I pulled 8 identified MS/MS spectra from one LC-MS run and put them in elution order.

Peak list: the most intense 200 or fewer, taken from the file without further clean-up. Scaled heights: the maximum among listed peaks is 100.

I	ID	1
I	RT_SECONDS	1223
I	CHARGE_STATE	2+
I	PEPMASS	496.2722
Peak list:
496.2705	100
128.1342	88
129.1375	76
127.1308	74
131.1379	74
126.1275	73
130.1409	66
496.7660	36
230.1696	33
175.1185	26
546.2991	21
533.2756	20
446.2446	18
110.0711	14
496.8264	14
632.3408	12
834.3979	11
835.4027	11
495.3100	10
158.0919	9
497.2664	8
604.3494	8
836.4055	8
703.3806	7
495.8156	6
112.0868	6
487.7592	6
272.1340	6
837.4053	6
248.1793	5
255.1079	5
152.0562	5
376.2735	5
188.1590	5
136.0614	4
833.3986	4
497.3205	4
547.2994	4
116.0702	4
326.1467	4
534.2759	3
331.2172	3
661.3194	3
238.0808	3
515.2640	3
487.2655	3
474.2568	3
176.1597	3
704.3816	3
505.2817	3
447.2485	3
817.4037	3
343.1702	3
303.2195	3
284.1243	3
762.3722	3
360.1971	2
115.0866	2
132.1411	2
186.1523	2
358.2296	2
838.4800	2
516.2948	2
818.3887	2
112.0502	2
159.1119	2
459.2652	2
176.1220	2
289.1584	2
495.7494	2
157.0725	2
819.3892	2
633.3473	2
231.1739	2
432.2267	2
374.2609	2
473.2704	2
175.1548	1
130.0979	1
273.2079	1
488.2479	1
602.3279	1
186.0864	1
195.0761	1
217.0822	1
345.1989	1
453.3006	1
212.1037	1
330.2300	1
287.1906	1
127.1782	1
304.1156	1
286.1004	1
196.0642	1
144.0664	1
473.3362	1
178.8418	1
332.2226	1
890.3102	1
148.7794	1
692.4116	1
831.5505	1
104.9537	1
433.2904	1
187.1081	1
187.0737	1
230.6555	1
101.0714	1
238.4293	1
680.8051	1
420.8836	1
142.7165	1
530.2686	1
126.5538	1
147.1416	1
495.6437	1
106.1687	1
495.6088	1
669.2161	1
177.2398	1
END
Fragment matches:
R-NH3 immonium	112.09
tag reporter	126.13
tag reporter	127.13
tag reporter	128.13
tag reporter	129.14
tag reporter	130.14
tag reporter	131.14
tag reporter isotope	132.14
y1-NH3	158.09
internal SV-CO	159.11
y1	175.12
y1 isotope	176.12
internal AN	186.09
internal SV	187.11
intact tag	230.17
intact tag isotope	231.17
y2-NH3	272.13
y2	289.16
a1	303.22
b1	331.22
b1 isotope	332.22
y3-NH3	343.17
y3	360.20
b2	446.24
b2 isotope	447.25
y4	459.27
precursor-H2O^2	487.27
precursor-NH3^2	487.76
precursor^2	496.27
a3	505.28
b3-H2O	515.26
b3	533.28
b3 isotope	534.28
y5	546.30
y5 isotope	547.30
a4	604.35
b4	632.34
b4 isotope	633.35
y6	661.32
b5	703.38
b5 isotope	704.38
Candidates, best first:
1) (+229.16)-TDSVANR 90%
Molecular formula: C37[13C]4H71N12[15N]O15
Calculated monoisotopic mass: 990.5297 Da

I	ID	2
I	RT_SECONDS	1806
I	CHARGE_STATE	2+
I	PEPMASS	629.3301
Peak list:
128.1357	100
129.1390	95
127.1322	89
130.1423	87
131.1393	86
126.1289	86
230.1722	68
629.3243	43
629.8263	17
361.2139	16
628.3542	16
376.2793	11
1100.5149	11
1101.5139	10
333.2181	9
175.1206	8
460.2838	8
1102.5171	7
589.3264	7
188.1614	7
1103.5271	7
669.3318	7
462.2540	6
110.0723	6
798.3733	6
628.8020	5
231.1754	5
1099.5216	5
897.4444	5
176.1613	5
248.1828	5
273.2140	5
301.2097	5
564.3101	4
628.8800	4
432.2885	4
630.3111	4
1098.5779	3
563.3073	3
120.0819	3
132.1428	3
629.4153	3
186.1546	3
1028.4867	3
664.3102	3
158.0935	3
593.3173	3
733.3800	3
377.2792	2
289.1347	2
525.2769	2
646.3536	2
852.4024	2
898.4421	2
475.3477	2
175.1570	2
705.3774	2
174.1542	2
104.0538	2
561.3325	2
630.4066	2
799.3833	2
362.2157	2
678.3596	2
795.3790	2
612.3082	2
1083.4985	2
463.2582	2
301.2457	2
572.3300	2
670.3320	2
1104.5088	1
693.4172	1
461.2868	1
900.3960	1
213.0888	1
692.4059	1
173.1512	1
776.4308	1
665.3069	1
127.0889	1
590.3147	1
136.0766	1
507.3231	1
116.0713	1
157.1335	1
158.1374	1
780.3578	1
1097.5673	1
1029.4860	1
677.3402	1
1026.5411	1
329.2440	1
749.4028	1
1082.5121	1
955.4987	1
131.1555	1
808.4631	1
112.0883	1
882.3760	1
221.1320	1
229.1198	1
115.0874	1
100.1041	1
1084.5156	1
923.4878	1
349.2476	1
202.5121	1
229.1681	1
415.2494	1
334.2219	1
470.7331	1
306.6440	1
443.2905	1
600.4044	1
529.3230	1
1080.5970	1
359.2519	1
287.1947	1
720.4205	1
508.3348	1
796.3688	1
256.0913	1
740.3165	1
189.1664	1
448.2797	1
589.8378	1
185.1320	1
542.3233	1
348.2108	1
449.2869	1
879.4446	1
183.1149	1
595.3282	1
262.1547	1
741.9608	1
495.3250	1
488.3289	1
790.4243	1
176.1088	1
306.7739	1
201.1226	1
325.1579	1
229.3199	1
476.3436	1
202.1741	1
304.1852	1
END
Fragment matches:
M immonium	104.05
tag reporter	126.13
tag reporter	127.13
tag reporter	128.14
tag reporter	129.14
tag reporter	130.14
tag reporter	131.14
tag reporter isotope	132.14
intact tag	230.17
intact tag isotope	231.18
a1	333.22
a1 isotope	334.22
y1-NH3	359.25
b1	361.21
b1 isotope	362.22
y1	376.28
y1 isotope	377.28
a2	432.29
b2	460.28
b2 isotope	461.29
y2	525.28
a3	561.33
b3	589.33
y3	612.31
precursor^2	629.32
precursor^2 isotope	629.83
b4	646.35
y4	669.33
y4 isotope	670.33
b5	733.38
y5-H2O	780.36
y5	798.37
y5 isotope	799.38
b6	882.38
y6	897.44
y6 isotope	898.44
Candidates, best first:
1) [+229.1629]-MVEGSC[+45.9877]K[+229.1629] 90%

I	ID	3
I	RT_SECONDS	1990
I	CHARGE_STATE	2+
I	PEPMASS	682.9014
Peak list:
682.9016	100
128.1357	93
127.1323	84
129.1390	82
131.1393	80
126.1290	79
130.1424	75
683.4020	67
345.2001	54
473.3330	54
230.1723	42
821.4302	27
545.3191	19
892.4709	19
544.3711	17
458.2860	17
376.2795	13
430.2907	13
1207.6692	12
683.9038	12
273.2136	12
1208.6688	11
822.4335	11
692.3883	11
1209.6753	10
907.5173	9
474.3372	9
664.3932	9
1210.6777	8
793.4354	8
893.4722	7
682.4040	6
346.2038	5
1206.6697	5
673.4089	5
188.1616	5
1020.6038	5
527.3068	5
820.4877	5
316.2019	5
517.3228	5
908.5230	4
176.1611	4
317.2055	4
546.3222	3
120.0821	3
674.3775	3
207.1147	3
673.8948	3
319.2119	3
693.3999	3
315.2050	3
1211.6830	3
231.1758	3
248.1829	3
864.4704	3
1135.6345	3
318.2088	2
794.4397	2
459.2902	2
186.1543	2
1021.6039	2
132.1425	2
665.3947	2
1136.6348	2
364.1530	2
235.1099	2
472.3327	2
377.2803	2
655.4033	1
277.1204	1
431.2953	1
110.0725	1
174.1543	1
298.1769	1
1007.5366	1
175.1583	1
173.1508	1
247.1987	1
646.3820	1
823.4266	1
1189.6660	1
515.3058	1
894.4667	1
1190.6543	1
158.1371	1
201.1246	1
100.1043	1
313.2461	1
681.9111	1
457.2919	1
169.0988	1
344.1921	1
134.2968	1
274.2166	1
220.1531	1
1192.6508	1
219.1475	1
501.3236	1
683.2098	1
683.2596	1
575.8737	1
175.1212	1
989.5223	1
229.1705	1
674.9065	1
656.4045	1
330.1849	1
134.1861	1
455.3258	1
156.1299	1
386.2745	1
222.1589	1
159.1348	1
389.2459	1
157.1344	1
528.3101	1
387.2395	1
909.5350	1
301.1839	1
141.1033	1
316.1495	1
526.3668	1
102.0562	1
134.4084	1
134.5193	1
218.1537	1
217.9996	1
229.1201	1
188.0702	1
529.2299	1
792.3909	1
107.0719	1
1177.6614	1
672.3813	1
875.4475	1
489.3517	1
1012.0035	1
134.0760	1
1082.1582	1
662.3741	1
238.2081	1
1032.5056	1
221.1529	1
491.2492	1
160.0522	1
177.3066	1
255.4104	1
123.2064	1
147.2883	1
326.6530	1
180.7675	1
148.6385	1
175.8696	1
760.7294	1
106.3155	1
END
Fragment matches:
E immonium	102.06
F immonium	120.08
tag reporter	126.13
tag reporter	127.13
tag reporter	128.14
tag reporter	129.14
tag reporter	130.14
tag reporter	131.14
tag reporter isotope	132.14
internal AP-CO	141.10
internal AP	169.10
internal IS	201.12
internal SF-CO	207.11
intact tag	230.17
intact tag isotope	231.18
internal SF	235.11
internal FE	277.12
b1	345.20
b1 isotope	346.20
internal SFE	364.15
y1	376.28
y1 isotope	377.28
a2	430.29
a2 isotope	431.30
y2-H2O	455.33
b2	458.29
b2 isotope	459.29
y2	473.33
y2 isotope	474.34
a3	517.32
b3-H2O	527.31
b3-H2O isotope	528.31
y3	544.37
b3	545.32
b3 isotope	546.32
y4-H2O	655.40
y4-H2O isotope	656.40
a4	664.39
a4 isotope	665.39
y4	673.41
precursor-H2O^2	673.89
precursor^2	682.90
precursor^2 isotope	683.40
precursor^2 2nd isotope	683.90
b4	692.39
a5	793.44
a5 isotope	794.44
y5	820.49
b5	821.43
b5 isotope	822.43
a6	864.47
b6	892.47
b6 isotope	893.47
y6	907.52
y6 isotope	908.52
b7	989.52
y7	1020.60
y7 isotope	1021.60
Candidates, best first:
1) (+229.16)-DISFEAPK(+229.16) 99%
Molecular formula: C57[13C]8H103N11[15N]2O18
Calculated monoisotopic mass: 1363.7753 Da

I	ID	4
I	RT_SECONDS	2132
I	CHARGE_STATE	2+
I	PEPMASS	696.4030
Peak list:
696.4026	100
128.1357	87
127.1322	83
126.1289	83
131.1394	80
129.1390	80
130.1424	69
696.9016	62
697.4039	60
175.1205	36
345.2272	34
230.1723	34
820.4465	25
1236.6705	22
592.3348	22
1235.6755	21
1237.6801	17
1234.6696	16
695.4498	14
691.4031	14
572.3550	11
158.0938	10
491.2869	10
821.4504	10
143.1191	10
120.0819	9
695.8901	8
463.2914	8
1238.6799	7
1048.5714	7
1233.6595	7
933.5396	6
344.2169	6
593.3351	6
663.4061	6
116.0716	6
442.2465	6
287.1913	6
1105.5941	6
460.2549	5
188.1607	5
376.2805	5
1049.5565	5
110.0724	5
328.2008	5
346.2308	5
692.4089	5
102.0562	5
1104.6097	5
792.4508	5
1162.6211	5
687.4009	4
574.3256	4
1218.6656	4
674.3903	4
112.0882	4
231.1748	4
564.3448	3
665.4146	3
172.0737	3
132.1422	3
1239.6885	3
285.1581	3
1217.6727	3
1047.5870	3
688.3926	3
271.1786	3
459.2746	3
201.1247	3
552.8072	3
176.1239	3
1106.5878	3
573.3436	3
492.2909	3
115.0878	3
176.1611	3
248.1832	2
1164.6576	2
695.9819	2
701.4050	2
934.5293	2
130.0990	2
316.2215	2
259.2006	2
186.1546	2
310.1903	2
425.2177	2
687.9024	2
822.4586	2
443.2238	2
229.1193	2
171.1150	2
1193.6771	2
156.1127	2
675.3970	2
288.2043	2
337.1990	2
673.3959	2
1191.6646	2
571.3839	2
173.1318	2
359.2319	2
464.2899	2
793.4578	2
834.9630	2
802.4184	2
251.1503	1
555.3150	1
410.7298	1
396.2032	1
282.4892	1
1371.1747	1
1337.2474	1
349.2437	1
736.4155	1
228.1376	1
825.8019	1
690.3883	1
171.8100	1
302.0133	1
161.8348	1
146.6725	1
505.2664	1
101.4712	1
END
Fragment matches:
E immonium	102.06
R-NH3 immonium	112.09
F immonium	120.08
tag reporter	126.13
tag reporter	127.13
tag reporter	128.14
tag reporter	129.14
tag reporter	130.14
tag reporter	131.14
tag reporter isotope	132.14
internal GI-CO	143.12
y1-NH3	158.09
internal GI	171.12
internal NG	172.07
internal TV-CO	173.13
y1	175.12
y1 isotope	176.12
internal TV	201.12
internal LN	228.14
internal VE	229.12
intact tag	230.17
intact tag isotope	231.17
a1	259.20
y2-NH3	271.18
internal LNG	285.16
b1	287.19
y2	288.20
a2	316.22
y3-NH3	328.20
b2	344.22
y3	345.23
y3 isotope	346.23
y4-NH3	442.25
y4	459.27
a3	463.29
b3	491.29
b3 isotope	492.29
y5-NH3	555.32
y5	572.36
b4-H2O	574.33
b4	592.33
b4 isotope	593.34
a5	663.41
b5-H2O	673.40
precursor-H2O^2	687.40
precursor-H2O^2 isotope	687.90
b5	691.40
b5 isotope	692.41
precursor^2	696.40
precursor^2 isotope	696.90
precursor^2 2nd isotope	697.40
y6	701.41
a6	792.45
a6 isotope	793.46
b6-H2O	802.42
b6	820.45
b6 isotope	821.45
b6 2nd isotope	822.46
b7	933.54
b8	1047.59
y9	1048.57
b9	1104.61
y10	1105.59
y10 isotope	1106.59
b10	1217.67
b10 isotope	1218.67
Candidates, best first:
1) (+229.16)-GGFTVELNGIR 99%
Molecular formula: C59[13C]4H103N16[15N]O18
Calculated monoisotopic mass: 1390.7772 Da

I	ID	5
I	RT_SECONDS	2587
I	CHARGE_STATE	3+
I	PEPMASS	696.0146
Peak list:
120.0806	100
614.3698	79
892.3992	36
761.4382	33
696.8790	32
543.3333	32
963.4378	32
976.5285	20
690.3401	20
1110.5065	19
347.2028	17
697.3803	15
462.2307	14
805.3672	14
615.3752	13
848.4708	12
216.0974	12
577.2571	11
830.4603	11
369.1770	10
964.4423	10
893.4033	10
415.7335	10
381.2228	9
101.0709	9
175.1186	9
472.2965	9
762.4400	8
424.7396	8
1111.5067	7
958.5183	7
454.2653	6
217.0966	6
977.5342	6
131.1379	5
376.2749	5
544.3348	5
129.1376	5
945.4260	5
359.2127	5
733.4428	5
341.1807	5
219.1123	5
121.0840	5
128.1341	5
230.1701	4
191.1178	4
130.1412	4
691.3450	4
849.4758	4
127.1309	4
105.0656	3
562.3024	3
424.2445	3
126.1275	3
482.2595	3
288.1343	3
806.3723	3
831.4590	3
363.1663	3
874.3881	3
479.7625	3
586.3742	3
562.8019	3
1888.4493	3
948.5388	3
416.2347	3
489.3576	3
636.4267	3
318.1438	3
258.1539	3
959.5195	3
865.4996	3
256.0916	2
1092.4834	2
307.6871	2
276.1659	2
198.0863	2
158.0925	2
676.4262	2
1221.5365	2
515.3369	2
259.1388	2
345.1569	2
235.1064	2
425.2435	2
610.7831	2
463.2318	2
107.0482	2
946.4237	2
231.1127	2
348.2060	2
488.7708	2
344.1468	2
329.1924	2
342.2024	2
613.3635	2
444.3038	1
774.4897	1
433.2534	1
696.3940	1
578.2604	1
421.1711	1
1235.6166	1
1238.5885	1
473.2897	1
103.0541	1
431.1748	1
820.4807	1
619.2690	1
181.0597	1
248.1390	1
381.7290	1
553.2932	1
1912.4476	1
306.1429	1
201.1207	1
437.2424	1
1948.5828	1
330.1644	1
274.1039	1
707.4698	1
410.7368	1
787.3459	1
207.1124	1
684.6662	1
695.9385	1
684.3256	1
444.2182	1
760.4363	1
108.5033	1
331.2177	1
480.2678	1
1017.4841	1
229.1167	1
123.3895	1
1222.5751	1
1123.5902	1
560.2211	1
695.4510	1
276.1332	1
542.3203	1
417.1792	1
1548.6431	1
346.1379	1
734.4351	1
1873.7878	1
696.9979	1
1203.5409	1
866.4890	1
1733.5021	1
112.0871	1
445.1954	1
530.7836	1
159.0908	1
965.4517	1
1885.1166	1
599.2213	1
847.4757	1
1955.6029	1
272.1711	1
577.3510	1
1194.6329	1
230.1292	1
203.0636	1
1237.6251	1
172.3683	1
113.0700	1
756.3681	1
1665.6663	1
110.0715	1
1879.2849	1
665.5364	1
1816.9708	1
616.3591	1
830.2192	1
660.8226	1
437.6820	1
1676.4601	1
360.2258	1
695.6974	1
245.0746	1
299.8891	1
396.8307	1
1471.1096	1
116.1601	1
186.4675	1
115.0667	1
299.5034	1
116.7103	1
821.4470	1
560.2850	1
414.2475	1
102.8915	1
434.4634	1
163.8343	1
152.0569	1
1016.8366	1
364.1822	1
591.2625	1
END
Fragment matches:
Q immonium	101.07
R-NH3 immonium	112.09
F immonium	120.08
F immonium isotope	121.08
tag reporter	126.13
tag reporter	127.13
tag reporter	128.13
tag reporter	129.14
tag reporter	130.14
tag reporter	131.14
y1-NH3	158.09
y1	175.12
internal AF-CO	191.12
internal SQ-H2O	198.09
internal FS-CO	207.11
internal SQ	216.10
internal FS-H2O	217.10
internal AF	219.11
internal DL	229.12
intact tag	230.17
internal FS	235.11
internal QF-CO	248.14
internal ASD-H2O	256.09
y2-H2O	258.15
y2-NH3	259.14
internal ASD	274.10
internal QF	276.13
y2	276.17
internal AFS-H2O	288.13
internal AFS	306.14
y3-H2O	329.19
a1	331.22
internal DLD	344.15
internal FSQ-H2O	345.16
y3	347.20
y3 isotope	348.21
b1	359.21
internal FSQ	363.17
internal FASD	421.17
internal SDLD	431.17
y4-H2O	444.22
a2	444.30
y4	462.23
y4 isotope	463.23
b2	472.30
a3	515.34
b3	543.33
b3 isotope	544.33
y5	577.26
y5 isotope	578.26
a4	586.37
y11-H2O^2	610.78
b4	614.37
b4 isotope	615.38
y6	690.34
y6 isotope	691.35
a5	733.44
b5	761.44
b5 isotope	762.44
y7	805.37
y7 isotope	806.37
a6	820.48
b6-H2O	830.46
b6-H2O isotope	831.46
b6	848.47
b6 isotope	849.48
y8-H2O	874.39
y8	892.40
y8 isotope	893.40
y9-H2O	945.43
y9-H2O isotope	946.42
a7	948.54
b7-H2O	958.52
b7-H2O isotope	959.52
y9	963.44
y9 isotope	964.44
y9 2nd isotope	965.45
b7	976.53
b7 isotope	977.53
y10	1110.51
y10 isotope	1111.51
b8	1123.59
b9	1194.63
y11-NH3	1221.54
Candidates, best first:
1) (+229.16)-ELAAFSQFASDLDDATR 90%
Molecular formula: C88[13C]4H141N22[15N]O32
Calculated monoisotopic mass: 2085.0218 Da

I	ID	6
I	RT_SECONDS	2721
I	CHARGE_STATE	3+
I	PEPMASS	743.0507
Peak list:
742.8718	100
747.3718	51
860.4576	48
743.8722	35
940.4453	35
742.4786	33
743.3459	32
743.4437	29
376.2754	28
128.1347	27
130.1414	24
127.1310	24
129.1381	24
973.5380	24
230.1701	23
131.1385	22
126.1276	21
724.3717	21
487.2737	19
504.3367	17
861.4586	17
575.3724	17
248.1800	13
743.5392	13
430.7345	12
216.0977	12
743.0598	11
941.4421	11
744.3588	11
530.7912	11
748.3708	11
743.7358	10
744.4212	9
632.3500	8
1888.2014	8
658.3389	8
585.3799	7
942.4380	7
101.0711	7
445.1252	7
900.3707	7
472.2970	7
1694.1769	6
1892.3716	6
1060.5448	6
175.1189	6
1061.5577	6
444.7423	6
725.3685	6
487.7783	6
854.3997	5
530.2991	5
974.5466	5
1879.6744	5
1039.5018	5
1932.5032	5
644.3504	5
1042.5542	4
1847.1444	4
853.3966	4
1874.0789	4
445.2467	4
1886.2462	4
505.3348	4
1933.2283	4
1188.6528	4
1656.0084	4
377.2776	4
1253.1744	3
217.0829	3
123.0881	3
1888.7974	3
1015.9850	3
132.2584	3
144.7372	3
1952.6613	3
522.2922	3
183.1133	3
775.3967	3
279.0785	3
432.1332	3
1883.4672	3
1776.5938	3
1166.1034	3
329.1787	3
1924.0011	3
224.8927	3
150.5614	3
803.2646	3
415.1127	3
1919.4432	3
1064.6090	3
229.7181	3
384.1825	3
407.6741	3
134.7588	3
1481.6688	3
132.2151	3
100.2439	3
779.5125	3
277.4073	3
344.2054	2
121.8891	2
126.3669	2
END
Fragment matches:
Q immonium	101.07
tag reporter	126.13
tag reporter	127.13
tag reporter	128.13
tag reporter	129.14
tag reporter	130.14
tag reporter	131.14
internal SQ	216.10
internal SE	217.08
intact tag	230.17
y1	376.28
y1 isotope	377.28
y2	504.34
y3	575.37
b4	632.35
y4	724.37
y4 isotope	725.37
b5	747.37
b5 isotope	748.37
y5	853.40
b6	860.46
b6 isotope	861.46
y6	940.45
y6 isotope	941.44
y6 2nd isotope	942.44
b7	973.54
b7 isotope	974.55
y7	1039.50
b8-H2O	1042.55
b9	1188.65
Candidates, best first:
1) [+229.1629]-SSLDDILSQVSEC[+45.9877]AQK[+229.1629] 90%

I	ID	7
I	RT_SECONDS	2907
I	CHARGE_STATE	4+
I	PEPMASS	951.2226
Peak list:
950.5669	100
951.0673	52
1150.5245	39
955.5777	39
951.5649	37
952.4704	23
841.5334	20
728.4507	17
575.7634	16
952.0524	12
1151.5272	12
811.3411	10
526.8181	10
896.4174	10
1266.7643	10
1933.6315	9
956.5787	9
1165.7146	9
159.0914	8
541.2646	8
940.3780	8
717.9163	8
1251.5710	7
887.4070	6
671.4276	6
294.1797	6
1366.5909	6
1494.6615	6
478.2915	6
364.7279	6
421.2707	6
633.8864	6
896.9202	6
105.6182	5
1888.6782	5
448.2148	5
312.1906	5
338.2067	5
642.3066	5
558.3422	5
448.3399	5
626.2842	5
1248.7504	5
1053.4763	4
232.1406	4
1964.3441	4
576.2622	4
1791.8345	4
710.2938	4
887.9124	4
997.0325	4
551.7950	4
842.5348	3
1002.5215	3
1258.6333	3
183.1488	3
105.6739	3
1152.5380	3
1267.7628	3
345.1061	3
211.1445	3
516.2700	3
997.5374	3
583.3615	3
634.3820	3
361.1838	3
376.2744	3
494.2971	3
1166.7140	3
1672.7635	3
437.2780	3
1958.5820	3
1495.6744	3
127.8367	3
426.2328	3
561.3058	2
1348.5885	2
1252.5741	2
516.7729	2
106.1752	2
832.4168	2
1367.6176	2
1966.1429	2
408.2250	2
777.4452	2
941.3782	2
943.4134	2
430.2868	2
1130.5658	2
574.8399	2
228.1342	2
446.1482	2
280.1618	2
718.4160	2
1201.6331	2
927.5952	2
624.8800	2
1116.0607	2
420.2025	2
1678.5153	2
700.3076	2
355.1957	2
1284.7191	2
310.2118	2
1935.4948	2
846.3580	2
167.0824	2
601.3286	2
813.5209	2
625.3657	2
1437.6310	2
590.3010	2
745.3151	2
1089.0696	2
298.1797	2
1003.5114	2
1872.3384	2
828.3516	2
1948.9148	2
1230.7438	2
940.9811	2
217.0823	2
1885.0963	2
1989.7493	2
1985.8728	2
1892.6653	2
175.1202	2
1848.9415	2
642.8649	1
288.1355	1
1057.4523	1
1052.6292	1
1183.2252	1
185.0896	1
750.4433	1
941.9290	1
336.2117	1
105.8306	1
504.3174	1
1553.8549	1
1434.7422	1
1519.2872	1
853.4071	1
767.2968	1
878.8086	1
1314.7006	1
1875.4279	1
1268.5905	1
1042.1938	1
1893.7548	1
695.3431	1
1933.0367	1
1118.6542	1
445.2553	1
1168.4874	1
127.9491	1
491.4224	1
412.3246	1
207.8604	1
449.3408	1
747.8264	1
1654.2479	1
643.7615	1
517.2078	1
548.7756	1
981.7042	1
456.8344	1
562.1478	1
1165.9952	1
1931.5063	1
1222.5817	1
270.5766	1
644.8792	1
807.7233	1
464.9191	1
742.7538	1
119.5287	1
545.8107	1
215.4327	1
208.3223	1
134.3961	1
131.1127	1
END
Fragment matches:
W immonium	159.09
y1	175.12
internal PL-CO	183.15
internal PL	211.14
internal DT	217.08
internal VQ	228.13
y2	232.14
internal TW	288.14
internal PLT-H2O	294.18
internal PLT	312.19
internal NDD	345.11
internal PSLG	355.20
y3	361.18
internal NPLT	426.23
b2	430.29
y4	448.21
internal WTND	517.21
internal PSLGAD	541.26
b3	558.34
y5	561.31
y10^2	575.76
y10^2 isotope	576.26
y11^2	626.28
b4	671.43
y6	710.29
b5	728.45
y14^2	747.83
y7	811.34
b6	841.53
b6 isotope	842.53
y17-H2O^2	887.41
y17-H2O^2 isotope	887.91
y17^2	896.42
y17^2 isotope	896.92
y8	940.38
y8 isotope	941.38
b7	955.58
b7 isotope	956.58
b8	1052.63
y9	1053.48
y10	1150.52
y10 isotope	1151.53
y10 2nd isotope	1152.54
b9	1165.71
b9 isotope	1166.71
b10-H2O	1248.75
y11	1251.57
y11 isotope	1252.57
b10	1266.76
b10 isotope	1267.76
y12-H2O	1348.59
y12	1366.59
y13	1437.63
y14	1494.66
y14 isotope	1495.67
y17	1791.83
Candidates, best first:
1) [+229.1629]-TVQLGINPLTWTNDDLPSLGADTPLETC[+45.9877]LSEGR 90%

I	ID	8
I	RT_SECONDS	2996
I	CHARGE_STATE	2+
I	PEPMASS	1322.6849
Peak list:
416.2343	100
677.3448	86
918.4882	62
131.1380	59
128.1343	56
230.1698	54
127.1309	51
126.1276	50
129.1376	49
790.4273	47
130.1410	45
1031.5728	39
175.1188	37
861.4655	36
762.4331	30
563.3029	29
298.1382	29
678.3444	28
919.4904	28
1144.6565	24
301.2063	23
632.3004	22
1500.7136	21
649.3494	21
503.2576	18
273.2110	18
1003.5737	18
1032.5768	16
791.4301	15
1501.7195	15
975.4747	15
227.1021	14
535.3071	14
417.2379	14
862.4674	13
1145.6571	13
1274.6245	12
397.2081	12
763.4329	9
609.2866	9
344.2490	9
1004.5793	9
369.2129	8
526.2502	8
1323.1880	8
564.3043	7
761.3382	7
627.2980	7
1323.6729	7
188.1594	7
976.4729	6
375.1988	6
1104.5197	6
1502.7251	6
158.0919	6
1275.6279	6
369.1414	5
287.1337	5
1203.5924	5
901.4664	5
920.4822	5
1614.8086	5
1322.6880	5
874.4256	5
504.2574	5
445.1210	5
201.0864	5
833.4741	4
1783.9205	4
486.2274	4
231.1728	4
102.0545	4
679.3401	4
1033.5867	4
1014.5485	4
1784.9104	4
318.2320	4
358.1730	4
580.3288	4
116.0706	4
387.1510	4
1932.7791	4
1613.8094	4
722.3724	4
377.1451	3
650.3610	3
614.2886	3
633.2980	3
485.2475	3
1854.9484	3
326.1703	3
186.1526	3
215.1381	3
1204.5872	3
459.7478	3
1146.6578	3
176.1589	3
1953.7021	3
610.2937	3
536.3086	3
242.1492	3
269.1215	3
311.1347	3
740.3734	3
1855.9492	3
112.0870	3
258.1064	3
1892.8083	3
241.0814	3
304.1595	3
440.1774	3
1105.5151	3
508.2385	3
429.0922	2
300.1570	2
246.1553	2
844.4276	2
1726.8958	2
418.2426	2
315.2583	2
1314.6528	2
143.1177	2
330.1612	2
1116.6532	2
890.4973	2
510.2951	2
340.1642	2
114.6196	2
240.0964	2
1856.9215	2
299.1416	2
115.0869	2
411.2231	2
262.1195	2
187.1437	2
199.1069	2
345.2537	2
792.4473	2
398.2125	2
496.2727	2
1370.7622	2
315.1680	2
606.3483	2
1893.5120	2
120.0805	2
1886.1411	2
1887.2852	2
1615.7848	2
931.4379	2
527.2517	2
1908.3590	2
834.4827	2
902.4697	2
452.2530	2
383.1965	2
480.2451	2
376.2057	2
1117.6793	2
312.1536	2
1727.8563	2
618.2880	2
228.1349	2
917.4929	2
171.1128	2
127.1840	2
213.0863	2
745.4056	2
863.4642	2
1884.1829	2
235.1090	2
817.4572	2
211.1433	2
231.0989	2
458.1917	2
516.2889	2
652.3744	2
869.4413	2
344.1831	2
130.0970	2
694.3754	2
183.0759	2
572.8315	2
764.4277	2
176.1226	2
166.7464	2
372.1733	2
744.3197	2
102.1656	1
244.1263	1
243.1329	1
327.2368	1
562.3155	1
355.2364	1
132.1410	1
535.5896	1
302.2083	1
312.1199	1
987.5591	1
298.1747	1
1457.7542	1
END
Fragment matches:
E immonium	102.05
R-NH3 immonium	112.09
F immonium	120.08
tag reporter	126.13
tag reporter	127.13
tag reporter	128.13
tag reporter	129.14
tag reporter	130.14
tag reporter	131.14
tag reporter isotope	132.14
internal GL-CO	143.12
y1-NH3	158.09
internal GL	171.11
y1	175.12
y1 isotope	176.12
internal EA-H2O	183.08
internal TI-CO	187.14
internal PE-CO	199.11
internal EA	201.09
internal LP	211.14
internal ET-H2O	213.09
internal TI	215.14
internal PE	227.10
internal NL	228.13
intact tag	230.17
internal ET	231.10
intact tag isotope	231.17
internal EQ-H2O	240.10
internal LAG	242.15
internal IE	243.13
internal EQ	258.11
internal FN	262.12
a1	273.21
y2-NH3	287.13
internal PEA	298.14
internal PEA isotope	299.14
internal EAV	300.16
b1	301.21
b1 isotope	302.21
y2	304.16
internal ETI-H2O	326.17
internal ETI	344.18
internal LAGL	355.24
y3-NH3	358.17
internal EEQ-H2O	369.14
y3	375.20
y3 isotope	376.21
internal DFN	377.15
internal EEQ	387.15
internal PEAV	397.21
internal PEAV isotope	398.21
internal LPEA	411.22
b2	416.23
b2 isotope	417.24
b2 2nd isotope	418.24
internal EEQA	458.19
y4-H2O	485.25
y4-NH3	486.23
y4	503.26
y4 isotope	504.26
internal PEAVE	526.25
internal PEAVE isotope	527.25
a3	535.31
a3 isotope	536.31
b3	563.30
b3 isotope	564.30
y5-H2O	614.29
internal PEAVET	627.30
y5	632.30
y5 isotope	633.30
a4	649.35
b4	677.34
b4 isotope	678.34
y6-NH3	744.32
y6	761.34
a5	762.43
a5 isotope	763.43
b5	790.43
b5 isotope	791.43
a6	833.47
a6 isotope	834.48
b6	861.47
b6 isotope	862.47
b6 2nd isotope	863.46
y7	874.43
a7	890.50
b7-NH3	901.47
b7-NH3 isotope	902.47
b7	918.49
b7 isotope	919.49
y8	975.47
y8 isotope	976.47
a8	1003.57
a8 isotope	1004.58
b8-NH3	1014.55
b8	1031.57
b8 isotope	1032.58
b8 2nd isotope	1033.59
y9	1104.52
y9 isotope	1105.52
b9	1144.66
b9 isotope	1145.66
b9 2nd isotope	1146.66
y10	1203.59
y10 isotope	1204.59
y11	1274.62
y11 isotope	1275.63
precursor^2	1322.69
precursor^2 isotope	1323.19
b11	1370.76
y13	1500.71
y13 isotope	1501.72
y13 2nd isotope	1502.73
y14	1613.81
y14 isotope	1614.81
y15	1726.90
y16	1783.92
y16 isotope	1784.91
y17	1854.95
y17 isotope	1855.95
Candidates, best first:
1) (+229.16)-ADFNLAGLLPEAVETIEEQAER 90%
Molecular formula: C113[13C]4H187N28[15N]O40
Calculated monoisotopic mass: 2643.3595 Da

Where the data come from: Peptides were produced with trypsin as the protease. The fragments were produced by HCD.